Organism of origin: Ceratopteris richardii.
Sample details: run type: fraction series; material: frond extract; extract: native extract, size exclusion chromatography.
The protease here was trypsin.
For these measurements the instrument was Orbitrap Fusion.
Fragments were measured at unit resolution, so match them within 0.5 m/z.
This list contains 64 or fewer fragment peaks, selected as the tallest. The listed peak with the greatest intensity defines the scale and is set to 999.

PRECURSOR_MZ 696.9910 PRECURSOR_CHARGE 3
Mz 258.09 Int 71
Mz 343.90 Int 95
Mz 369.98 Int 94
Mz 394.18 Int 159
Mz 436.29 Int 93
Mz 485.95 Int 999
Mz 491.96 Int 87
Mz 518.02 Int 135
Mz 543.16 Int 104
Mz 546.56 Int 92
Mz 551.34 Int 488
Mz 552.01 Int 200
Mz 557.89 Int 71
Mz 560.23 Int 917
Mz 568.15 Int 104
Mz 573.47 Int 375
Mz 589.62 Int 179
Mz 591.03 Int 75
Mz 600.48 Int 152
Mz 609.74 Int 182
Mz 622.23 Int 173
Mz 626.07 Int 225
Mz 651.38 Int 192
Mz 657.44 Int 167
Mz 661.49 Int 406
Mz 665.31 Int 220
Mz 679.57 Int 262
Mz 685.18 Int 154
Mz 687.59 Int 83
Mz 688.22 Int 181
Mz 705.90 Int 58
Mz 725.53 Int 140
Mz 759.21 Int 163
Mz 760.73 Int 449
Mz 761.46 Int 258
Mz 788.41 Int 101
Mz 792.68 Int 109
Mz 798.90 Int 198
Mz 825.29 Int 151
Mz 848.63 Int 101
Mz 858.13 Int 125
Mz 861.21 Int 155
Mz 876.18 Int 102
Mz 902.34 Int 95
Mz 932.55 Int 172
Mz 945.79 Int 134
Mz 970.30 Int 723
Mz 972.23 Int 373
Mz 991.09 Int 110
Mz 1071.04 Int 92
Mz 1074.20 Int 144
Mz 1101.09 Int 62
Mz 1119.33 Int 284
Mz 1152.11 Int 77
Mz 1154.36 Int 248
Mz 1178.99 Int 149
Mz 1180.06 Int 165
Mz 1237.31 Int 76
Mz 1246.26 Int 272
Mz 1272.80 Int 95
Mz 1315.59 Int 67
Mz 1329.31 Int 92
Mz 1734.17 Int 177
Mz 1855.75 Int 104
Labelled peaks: y4 (518.02); y8 (970.30); y8²⁺ (485.95); y14²⁺ (798.90); b8 (876.18); b10 +NE (1119.33); b10²⁺ (560.23); b12 +PI (1329.31); b12²⁺ (665.31); b17²⁺ (972.23); y2-NH3 (258.09); b8-H2O (858.13); b10-H2O²⁺ (551.34)
What it could be:
1) EPHEQPSANEPINQDQQK | 90%
Precursor error: +0.2 ppm; Share of listed intensity explained: 38%; Bonds covered: 6 of 17; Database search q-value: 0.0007; Taxon: Ceratopteris richardii; Precursor neutral mass: 2087.951 Da; Order taken from the database: E1-E4, Q5-A8, N9-E10, P11-I12, N13-Q14, D15-Q17